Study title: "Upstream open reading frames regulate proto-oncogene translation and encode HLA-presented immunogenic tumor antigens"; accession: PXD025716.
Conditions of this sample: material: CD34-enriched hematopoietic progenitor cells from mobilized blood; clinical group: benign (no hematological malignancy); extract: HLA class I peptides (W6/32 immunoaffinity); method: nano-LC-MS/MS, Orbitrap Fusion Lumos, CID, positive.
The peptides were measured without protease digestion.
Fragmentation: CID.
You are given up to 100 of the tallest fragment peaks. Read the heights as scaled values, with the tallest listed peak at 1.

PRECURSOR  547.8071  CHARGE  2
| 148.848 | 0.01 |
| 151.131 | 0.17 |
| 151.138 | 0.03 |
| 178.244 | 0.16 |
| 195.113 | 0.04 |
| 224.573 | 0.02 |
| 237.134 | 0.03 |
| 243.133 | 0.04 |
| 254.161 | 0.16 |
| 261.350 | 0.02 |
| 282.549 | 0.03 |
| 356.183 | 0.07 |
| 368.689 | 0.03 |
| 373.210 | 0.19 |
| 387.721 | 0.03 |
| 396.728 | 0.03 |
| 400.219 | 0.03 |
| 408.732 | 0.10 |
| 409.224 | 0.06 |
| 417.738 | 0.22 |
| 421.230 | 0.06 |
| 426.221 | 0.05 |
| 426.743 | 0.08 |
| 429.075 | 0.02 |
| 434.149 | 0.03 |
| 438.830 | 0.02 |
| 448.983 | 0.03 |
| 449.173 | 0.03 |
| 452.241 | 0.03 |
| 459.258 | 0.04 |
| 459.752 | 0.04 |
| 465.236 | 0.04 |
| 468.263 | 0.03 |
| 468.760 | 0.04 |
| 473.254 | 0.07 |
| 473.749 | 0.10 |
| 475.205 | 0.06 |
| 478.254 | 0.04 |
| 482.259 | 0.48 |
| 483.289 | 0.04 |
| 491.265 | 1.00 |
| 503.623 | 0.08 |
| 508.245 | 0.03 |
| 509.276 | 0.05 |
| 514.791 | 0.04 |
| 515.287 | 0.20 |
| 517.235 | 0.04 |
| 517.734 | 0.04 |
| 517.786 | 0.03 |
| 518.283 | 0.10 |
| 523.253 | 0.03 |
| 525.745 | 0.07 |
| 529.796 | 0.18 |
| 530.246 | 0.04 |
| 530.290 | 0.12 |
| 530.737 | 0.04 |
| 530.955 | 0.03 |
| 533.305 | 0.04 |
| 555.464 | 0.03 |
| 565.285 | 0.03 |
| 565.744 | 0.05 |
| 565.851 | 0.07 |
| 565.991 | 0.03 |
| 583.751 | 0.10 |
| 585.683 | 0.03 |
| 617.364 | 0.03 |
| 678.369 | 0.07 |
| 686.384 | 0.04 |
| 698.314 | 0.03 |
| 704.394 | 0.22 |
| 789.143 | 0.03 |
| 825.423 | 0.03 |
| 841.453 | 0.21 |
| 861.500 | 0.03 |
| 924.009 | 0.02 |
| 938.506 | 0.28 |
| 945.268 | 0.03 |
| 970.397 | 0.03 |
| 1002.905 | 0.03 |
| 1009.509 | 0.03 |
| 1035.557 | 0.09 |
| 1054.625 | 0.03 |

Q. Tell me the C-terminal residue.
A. It is leucine or isoleucine (L/I).

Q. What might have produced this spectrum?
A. RPHSSLREL
How sure: high

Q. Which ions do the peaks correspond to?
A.
237.13 → b2-NH3
243.13 → y2-H2O
254.16 → b2
373.21 → b3-H2O
400.22 → y3-NH3
408.73 → b7-H2O++
409.22 → b7-NH3++
417.74 → b7++
421.23 → y7++
473.25 → b8-H2O++
473.75 → b8-NH3++
478.25 → b4
482.26 → b8++
565.29 → b5
617.36 → y5
678.37 → b6
686.38 → y6-H2O
704.39 → y6
841.45 → y7
938.51 → y8